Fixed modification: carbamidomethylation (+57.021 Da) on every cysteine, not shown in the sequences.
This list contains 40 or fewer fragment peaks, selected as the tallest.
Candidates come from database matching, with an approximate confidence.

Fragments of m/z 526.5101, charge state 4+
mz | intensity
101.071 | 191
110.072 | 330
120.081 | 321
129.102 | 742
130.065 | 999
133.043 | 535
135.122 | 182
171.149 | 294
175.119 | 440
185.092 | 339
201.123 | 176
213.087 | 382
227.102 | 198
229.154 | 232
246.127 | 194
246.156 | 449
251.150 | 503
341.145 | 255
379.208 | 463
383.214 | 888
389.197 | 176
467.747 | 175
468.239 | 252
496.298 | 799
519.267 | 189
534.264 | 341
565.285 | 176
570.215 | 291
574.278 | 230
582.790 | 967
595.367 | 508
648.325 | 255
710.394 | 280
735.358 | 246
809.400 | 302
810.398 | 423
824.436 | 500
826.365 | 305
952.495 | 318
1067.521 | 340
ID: LHQWTCLPDQNDVIHAR
Posterior probability: 99%
Chemical formula: C91H139N29O27S
Monoisotopic mass: 2102.0116 Da
Mass error: -0.1 ppm
Explained intensity: 69%
Specificity: one end was not made by the enzyme
Order not shown by the fragments: L1-H2, T5-C6
Matched peaks: Imm-Q = 101.071 | Imm-H = 110.072 | Imm-C(cam) = 133.043 | y(1) = 175.119 | int PD-CO = 185.092 | int PD = 213.087 | y(2) = 246.156 | b(2) = 251.150 | int PDQ = 341.145 | b(3) = 379.208 | y(3) = 383.214 | y(8)-H2O^2 = 467.747 | y(8)-NH3^2 = 468.239 | y(4) = 496.298 | y(9)^2 = 534.264 | b(4) = 565.285 | int PDQND = 570.215 | y(10)-NH3^2 = 574.278 | y(10)^2 = 582.790 | y(5) = 595.367 | b(5)-H2O = 648.325 | y(6) = 710.394 | y(7) = 824.436 | b(6) = 826.365 | y(8) = 952.495 | y(9) = 1067.521

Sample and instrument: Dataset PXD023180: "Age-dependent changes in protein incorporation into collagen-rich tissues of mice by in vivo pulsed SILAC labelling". The sample was prepared from Mus musculus. Conditions of this sample: treatment: pulsed SILAC heavy lysine diet. Digestion protease: trypsin. The fragments were produced by HCD.